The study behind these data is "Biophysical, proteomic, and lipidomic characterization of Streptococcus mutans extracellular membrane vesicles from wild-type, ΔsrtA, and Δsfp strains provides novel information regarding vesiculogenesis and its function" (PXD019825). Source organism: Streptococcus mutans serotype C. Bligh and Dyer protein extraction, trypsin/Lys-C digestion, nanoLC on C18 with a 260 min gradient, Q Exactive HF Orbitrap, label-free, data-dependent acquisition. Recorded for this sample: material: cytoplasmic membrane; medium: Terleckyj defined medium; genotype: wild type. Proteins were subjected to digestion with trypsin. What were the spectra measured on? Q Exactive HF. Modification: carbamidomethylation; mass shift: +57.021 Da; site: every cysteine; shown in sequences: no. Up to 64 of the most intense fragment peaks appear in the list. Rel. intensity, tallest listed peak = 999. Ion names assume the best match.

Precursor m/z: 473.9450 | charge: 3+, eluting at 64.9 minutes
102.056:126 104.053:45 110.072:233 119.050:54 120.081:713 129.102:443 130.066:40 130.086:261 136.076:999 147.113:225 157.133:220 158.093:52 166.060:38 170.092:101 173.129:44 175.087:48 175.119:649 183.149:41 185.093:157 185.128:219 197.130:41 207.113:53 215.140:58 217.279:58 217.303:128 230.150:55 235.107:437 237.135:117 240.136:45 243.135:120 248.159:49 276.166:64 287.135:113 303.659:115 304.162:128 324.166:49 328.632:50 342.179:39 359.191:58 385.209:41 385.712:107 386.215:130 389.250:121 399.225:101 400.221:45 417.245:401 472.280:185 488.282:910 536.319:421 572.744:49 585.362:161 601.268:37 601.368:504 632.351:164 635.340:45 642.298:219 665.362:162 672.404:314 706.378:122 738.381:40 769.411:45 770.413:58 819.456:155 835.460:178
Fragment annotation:
- 102.056: imm E
- 136.076: imm Y
- 157.133: internal AL-CO
- 158.093: y1-NH3+
- 175.119: y1+
- 185.128: internal AL
- 207.113: internal YA-CO
- 215.140: internal EI-CO
- 230.150: b2+
- 235.107: internal YA
- 243.135: internal EI
- 287.135: y2-NH3+
- 304.162: y2+
- 359.191: b3+
- 400.221: y3-NH3+
- 417.245: y3+
- 472.280: b4+
- 488.282: y4+
- 585.362: b5+
- 601.368: y5+
- 672.404: y6+
- 819.456: b7+
- 835.460: y7+
Peptide call: TKEIIYALALER (prob. 99%)
Modified residues: none
Chemical formula: C65H110N16O19
Theoretical neutral mass: 1418.8133 Da
Precursor mass error: -0.1 ppm
Matched intensity: 55%
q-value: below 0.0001
Source protein: Penicillin-binding protein PBP1B (pbp1b, A0AAX1K2I8)
Location: 195-206
Precursor neutral mass: 1418.813 Da
Looks chimeric with: VHSFGNIEFLTR (3+), giving b2+ 237.135, y2+ 276.166, b3+ 324.166, y3+ 389.250, y4+ 536.319, b6+ 642.298, y5+ 665.362